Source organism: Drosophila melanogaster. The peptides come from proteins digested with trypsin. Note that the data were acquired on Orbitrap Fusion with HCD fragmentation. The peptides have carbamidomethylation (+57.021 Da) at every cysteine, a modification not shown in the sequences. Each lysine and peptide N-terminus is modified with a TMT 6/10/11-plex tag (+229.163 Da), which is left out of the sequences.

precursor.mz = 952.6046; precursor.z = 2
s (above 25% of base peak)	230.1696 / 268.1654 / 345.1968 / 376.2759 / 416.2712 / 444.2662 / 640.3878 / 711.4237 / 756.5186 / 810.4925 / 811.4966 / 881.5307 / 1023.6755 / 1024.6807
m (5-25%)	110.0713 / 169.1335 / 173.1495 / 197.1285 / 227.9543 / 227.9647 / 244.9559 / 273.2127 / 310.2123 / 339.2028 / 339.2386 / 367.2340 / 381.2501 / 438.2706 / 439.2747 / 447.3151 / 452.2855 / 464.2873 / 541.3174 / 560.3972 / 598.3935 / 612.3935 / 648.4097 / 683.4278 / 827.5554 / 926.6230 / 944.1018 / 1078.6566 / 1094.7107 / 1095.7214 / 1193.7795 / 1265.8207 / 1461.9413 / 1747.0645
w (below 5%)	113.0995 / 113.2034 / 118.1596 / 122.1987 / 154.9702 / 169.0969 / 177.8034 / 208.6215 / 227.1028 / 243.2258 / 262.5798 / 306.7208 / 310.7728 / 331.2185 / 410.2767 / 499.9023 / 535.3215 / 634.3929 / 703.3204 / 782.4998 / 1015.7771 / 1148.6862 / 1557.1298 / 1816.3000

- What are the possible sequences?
  DVPVAVAPVAPVLAK [0.99]

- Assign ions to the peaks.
  169.0969 int AP; 169.1335 int VP-CO; 197.1285 int VP; 230.1696 tag ion; 268.1654 int PVA; 310.2123 int PVL; 339.2028 int AVAP; 345.1968 b1; 367.2340 int VPVA; 376.2759 y1; 381.2501 int APVL; 416.2712 a2; 438.2706 int PVAVA; 444.2662 b2; 447.3151 y2; 464.2873 int PVAPV; 535.3215 int PVAVAP; 541.3174 b3; 560.3972 y3; 612.3935 a4; 640.3878 b4; 683.4278 a5; 711.4237 b5; 756.5186 y5; 782.4998 a6; 810.4925 b6; 827.5554 y6; 881.5307 b7; 926.6230 y7; 1023.6755 y8; 1024.6807 y8 13C; 1094.7107 y9; 1095.7214 y9 13C; 1148.6862 b10; 1193.7795 y10

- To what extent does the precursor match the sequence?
  The m/z should be 952.6029 in theory, so the error is +1.8 ppm.